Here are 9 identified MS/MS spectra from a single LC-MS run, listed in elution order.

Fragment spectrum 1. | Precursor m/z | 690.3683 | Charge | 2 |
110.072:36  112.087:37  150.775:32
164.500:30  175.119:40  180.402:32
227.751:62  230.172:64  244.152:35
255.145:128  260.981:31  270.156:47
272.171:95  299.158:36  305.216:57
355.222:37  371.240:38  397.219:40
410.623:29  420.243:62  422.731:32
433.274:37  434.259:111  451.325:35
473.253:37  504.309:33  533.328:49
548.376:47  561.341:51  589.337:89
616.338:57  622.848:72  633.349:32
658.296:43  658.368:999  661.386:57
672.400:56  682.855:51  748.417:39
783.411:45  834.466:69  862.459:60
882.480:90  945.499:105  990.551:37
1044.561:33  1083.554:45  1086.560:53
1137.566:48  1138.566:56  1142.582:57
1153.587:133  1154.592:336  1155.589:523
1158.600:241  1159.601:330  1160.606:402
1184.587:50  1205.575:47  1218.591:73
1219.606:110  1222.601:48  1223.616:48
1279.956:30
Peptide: (tmtpro)-EVQSNM(ox)VPR
ID confidence: good, 90%
Calculated mass: 1378.7199 Da
Precursor mass error: +1.5 ppm
Protein's organism: Homo sapiens
Residues whose order the peaks leave open: none
Marked peaks: 175.119 (y1); 272.171 (y2); 371.240 (y3); 434.259 (b1); 533.328 (b2); 661.386 (b3); 748.417 (b4); 862.459 (b5); 255.145 (y2-NH3); 783.411 (y7-CH4SO); 882.480 (y8-CH4SO); 945.499 (b6-CH4SO); 1044.561 (b7-CH4SO); 834.466 (a5); 658.368 (prec-CH4SO++); 112.087 (immonium R-NH3); 305.216 (whole tag)

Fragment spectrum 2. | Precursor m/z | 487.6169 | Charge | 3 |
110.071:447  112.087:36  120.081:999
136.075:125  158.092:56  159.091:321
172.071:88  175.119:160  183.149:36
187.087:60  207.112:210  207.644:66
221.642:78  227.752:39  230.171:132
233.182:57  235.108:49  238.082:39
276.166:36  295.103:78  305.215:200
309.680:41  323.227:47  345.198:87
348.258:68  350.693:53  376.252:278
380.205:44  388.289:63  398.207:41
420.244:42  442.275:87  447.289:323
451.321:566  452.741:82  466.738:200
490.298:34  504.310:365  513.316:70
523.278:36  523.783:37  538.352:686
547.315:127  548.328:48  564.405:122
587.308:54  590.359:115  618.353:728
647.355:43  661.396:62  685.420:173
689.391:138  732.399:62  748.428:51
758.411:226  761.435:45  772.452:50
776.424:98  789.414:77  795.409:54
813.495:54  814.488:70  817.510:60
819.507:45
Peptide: (tmtpro)-AAGNASFSK(tmtpro)
ID confidence: firm, 99%
Calculated mass: 1459.8280 Da
Precursor mass error: +0.6 ppm
Protein's organism: Homo sapiens
Residues whose order the peaks leave open: none
Marked peaks: 451.321 (y1); 538.352 (y2); 685.420 (y3); 772.452 (y4); 376.252 (b1); 447.289 (b2); 504.310 (b3); 618.353 (b4); 689.391 (b5); 776.424 (b6); 758.411 (b6-H2O); 348.258 (a1); 590.359 (a4); 661.396 (a5); 748.428 (a6); 172.071 (GN internal); 207.112 (SF-CO internal); 235.108 (SF internal); 120.081 (immonium F); 305.215 (whole tag)

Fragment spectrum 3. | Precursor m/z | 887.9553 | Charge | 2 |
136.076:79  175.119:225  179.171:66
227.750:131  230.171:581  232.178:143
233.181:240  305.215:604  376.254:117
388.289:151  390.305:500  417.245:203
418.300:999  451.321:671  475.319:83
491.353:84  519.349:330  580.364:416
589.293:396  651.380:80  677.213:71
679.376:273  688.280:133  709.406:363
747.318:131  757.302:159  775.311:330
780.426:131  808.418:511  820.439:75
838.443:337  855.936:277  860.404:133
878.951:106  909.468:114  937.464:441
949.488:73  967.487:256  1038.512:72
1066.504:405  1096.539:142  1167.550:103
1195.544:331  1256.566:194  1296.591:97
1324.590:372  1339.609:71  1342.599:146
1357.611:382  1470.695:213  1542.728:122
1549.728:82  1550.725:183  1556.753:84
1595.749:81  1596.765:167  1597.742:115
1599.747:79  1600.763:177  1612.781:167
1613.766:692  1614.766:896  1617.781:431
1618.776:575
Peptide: (tmtpro)-LTC(cam)EEEEEK(tmtpro)
ID confidence: firm, 99%
Calculated mass: 1773.8952 Da
Precursor mass error: +0.5 ppm
Residues whose order the peaks leave open: none
Marked peaks: 451.321 (y1); 580.364 (y2); 709.406 (y3); 838.443 (y4); 967.487 (y5); 1096.539 (y6); 1256.566 (y7); 1357.611 (y8); 418.300 (b1); 519.349 (b2); 679.376 (b3); 808.418 (b4); 937.464 (b5); 1066.504 (b6); 1195.544 (b7); 1324.590 (b8); 820.439 (y4-H2O); 949.488 (y5-H2O); 1339.609 (y8-H2O); 390.305 (a1); 491.353 (a2); 651.380 (a3); 780.426 (a4); 909.468 (a5); 1038.512 (a6); 1167.550 (a7); 1296.591 (a8); 878.951 (prec-H2O++); 305.215 (whole tag)

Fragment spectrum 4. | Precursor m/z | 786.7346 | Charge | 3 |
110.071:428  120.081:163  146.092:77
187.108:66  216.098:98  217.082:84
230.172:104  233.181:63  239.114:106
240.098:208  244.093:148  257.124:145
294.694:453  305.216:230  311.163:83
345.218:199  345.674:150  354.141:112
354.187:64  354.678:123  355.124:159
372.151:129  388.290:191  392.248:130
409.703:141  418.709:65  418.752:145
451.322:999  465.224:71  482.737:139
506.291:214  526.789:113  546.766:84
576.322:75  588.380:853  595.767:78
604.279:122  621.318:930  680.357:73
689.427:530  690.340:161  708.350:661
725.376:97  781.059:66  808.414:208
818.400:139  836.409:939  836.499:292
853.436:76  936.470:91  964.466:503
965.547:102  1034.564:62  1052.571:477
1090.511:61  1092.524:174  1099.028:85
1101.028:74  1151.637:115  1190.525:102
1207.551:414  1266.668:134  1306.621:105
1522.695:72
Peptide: (tmtpro)-SNDSQQQDVSEFTHK(tmtpro)
ID confidence: firm, 99%
Calculated mass: 2357.1745 Da
Precursor mass error: +3.2 ppm
Protein's organism: Homo sapiens
Residues whose order the peaks leave open: none
Marked peaks: 451.322 (y1); 588.380 (y2); 294.694 (y2++); 689.427 (y3); 345.218 (y3++); 836.499 (y4); 418.752 (y4++); 965.547 (y5); 1052.571 (y6); 526.789 (y6++); 1151.637 (y7); 576.322 (y7++); 1266.668 (y8); 392.248 (b1); 506.291 (b2); 621.318 (b3); 708.350 (b4); 836.409 (b5); 964.466 (b6); 1092.524 (b7); 1207.551 (b8); 1306.621 (b9); 1522.695 (b11); 1034.564 (y6-H2O); 690.340 (b4-H2O); 818.400 (b5-H2O); 1190.525 (b8-NH3); 680.357 (a4); 808.414 (a5); 936.470 (a6); 781.059 (prec-NH3+++); 187.108 (VS internal); 216.098 (SQ internal); 217.082 (SE internal); 239.114 (TH internal); 244.093 (QD internal); 257.124 (QQ internal); 372.151 (QQD internal); 110.071 (immonium H); 120.081 (immonium F); 305.216 (whole tag)

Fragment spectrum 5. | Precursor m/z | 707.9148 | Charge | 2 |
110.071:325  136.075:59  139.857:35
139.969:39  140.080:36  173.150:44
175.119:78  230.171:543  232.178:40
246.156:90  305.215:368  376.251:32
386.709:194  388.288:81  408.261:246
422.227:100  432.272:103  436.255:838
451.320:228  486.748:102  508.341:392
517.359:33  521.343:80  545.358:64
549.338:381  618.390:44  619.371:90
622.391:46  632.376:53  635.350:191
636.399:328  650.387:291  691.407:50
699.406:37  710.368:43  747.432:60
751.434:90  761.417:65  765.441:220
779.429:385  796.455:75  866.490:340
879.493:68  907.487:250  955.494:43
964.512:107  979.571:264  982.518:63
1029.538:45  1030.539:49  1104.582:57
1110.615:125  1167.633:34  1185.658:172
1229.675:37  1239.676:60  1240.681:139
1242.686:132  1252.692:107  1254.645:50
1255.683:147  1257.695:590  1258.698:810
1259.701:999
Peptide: (tmtpro)-MLTEQGK(tmtpro)
ID confidence: firm, 99%
Calculated mass: 1413.8147 Da
Precursor mass error: +0.3 ppm
Protein's organism: Homo sapiens
Residues whose order the peaks leave open: none
Marked peaks: 451.320 (y1); 508.341 (y2); 636.399 (y3); 765.441 (y4); 866.490 (y5); 979.571 (y6); 436.255 (b1); 549.338 (b2); 650.387 (b3); 779.429 (b4); 907.487 (b5); 964.512 (b6); 618.390 (y3-H2O); 619.371 (y3-NH3); 747.432 (y4-H2O); 632.376 (b3-H2O); 761.417 (b4-H2O); 408.261 (a1); 521.343 (a2); 622.391 (a3); 751.434 (a4); 879.493 (a5); 699.406 (prec-NH3++); 305.215 (whole tag)

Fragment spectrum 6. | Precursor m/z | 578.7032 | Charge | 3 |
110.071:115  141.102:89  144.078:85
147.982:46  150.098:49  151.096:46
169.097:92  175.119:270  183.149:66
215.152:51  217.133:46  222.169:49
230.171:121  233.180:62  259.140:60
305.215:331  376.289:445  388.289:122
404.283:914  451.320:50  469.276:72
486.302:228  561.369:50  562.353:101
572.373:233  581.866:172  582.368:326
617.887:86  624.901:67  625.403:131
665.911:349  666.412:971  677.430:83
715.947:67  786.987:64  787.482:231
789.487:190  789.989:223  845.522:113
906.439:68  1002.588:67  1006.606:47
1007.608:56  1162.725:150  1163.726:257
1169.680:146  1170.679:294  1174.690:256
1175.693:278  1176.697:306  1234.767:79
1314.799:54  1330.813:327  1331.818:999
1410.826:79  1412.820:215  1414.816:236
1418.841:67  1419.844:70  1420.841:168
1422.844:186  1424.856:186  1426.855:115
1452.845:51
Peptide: (tmtpro)-VPAPFK(tmtpro)PITR
ID confidence: good, 90%
Calculated mass: 1733.0849 Da
Precursor mass error: +1.6 ppm
Protein's organism: Homo sapiens
Residues whose order the peaks leave open: P2-A3, P4-K6, P7-T9
Marked peaks: 175.119 (y1); 486.302 (y4); 1162.725 (y7); 581.866 (y7++); 1330.813 (y9); 665.911 (y9++); 404.283 (b1); 572.373 (b3); 624.901 (b6++); 259.140 (y2-NH3); 469.276 (y4-NH3); 376.289 (a1); 677.430 (PFK(tmtpro) internal); 845.522 (PAPFK(tmtpro) internal); 305.215 (whole tag)

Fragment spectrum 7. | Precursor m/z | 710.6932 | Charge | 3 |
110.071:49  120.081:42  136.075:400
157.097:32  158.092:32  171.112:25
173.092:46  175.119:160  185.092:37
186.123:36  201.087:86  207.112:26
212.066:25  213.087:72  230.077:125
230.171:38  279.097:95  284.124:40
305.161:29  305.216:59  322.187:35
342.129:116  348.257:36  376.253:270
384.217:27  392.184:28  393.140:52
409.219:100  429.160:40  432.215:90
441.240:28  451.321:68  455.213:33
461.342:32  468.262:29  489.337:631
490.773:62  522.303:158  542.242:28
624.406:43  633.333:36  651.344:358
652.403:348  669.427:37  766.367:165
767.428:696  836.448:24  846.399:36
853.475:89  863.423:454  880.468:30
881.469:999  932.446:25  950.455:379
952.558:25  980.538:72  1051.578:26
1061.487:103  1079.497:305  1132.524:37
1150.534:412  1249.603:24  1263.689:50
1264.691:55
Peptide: (tmtpro)-ALYDNVAESPDELSFR
ID confidence: firm, 99%
Calculated mass: 2129.0602 Da
Precursor mass error: -1.1 ppm
Protein's organism: Homo sapiens
Residues whose order the peaks leave open: none
Marked peaks: 175.119 (y1); 322.187 (y2); 409.219 (y3); 522.303 (y4); 651.344 (y5); 766.367 (y6); 863.423 (y7); 432.215 (y7++); 950.455 (y8); 1079.497 (y9); 1150.534 (y10); 1249.603 (y11); 376.253 (b1); 489.337 (b2); 652.403 (b3); 767.428 (b4); 881.469 (b5); 980.538 (b6); 1051.578 (b7); 158.092 (y1-NH3); 305.161 (y2-NH3); 633.333 (y5-H2O); 846.399 (y7-NH3); 932.446 (y8-H2O); 1061.487 (y9-H2O); 1132.524 (y10-H2O); 348.257 (a1); 461.342 (a2); 624.406 (a3); 853.475 (a5); 157.097 (SP-CO internal); 171.112 (VA internal); 173.092 (AE-CO internal); 185.092 (SP internal); 201.087 (AE internal); 213.087 (PD internal); 230.077 (DN internal); 279.097 (YD internal); 342.129 (PDE internal); 392.184 (LYD internal); 393.140 (YDN internal); 429.160 (ESPD internal); 455.213 (PDEL internal); 542.242 (PDELS internal); 120.081 (immonium F); 136.075 (immonium Y); 305.216 (whole tag)

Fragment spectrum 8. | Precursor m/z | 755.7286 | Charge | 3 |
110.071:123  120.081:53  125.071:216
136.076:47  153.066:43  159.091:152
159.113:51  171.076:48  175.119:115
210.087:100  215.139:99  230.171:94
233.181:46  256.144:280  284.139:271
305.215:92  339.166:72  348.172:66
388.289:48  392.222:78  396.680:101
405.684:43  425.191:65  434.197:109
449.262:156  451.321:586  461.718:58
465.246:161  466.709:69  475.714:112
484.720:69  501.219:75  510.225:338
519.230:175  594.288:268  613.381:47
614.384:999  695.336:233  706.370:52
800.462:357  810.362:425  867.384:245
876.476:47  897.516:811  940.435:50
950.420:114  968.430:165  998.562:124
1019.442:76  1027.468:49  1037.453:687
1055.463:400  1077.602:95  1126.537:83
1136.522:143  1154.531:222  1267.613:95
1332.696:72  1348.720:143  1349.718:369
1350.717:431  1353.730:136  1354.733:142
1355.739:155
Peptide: (tmtpro)-C(cam)ETDGTSVLTPWYK(tmtpro)
ID confidence: firm, 99%
Calculated mass: 2264.1644 Da
Precursor mass error: -0.2 ppm
Protein's organism: Homo sapiens
Residues whose order the peaks leave open: none
Marked peaks: 451.321 (y1); 614.384 (y2); 800.462 (y3); 897.516 (y4); 449.262 (y4++); 998.562 (y5); 465.246 (b1); 594.288 (b2); 695.336 (b3); 810.362 (b4); 867.384 (b5); 968.430 (b6); 1055.463 (b7); 1154.531 (b8); 1267.613 (b9); 392.222 (y3-NH3++); 950.420 (b6-H2O); 1037.453 (b7-H2O); 1136.522 (b8-H2O); 940.435 (a6); 1027.468 (a7); 1126.537 (a8); 215.139 (LT internal); 256.144 (PW-CO internal); 284.139 (PW internal); 136.076 (immonium Y); 159.091 (immonium W); 305.215 (whole tag)

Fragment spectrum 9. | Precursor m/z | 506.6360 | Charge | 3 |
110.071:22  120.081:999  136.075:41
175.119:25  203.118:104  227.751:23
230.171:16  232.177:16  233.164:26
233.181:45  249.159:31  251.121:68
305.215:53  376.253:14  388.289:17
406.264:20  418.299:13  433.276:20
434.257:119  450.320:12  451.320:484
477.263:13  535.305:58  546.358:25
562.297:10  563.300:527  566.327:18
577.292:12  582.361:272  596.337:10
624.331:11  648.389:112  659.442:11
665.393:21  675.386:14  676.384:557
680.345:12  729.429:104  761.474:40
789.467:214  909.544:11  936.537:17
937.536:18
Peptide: (tmtpro)-EELLFMK(tmtpro)
ID confidence: firm, 99%
Calculated mass: 1516.8820 Da
Precursor mass error: +2.7 ppm
Protein's organism: Homo sapiens
Residues whose order the peaks leave open: none
Marked peaks: 451.320 (y1); 582.361 (y2); 729.429 (y3); 434.257 (b1); 563.300 (b2); 676.384 (b3); 789.467 (b4); 936.537 (b5); 406.264 (a1); 535.305 (a2); 648.389 (a3); 761.474 (a4); 120.081 (immonium F); 305.215 (whole tag); 937.536 (b5 isotope)

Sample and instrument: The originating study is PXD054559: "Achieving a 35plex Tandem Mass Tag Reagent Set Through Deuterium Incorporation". Taxonomy: Homo sapiens. Sample conditions: material: cells. Digestion protease: trypsin. Spectra were acquired by HCD fragmentation.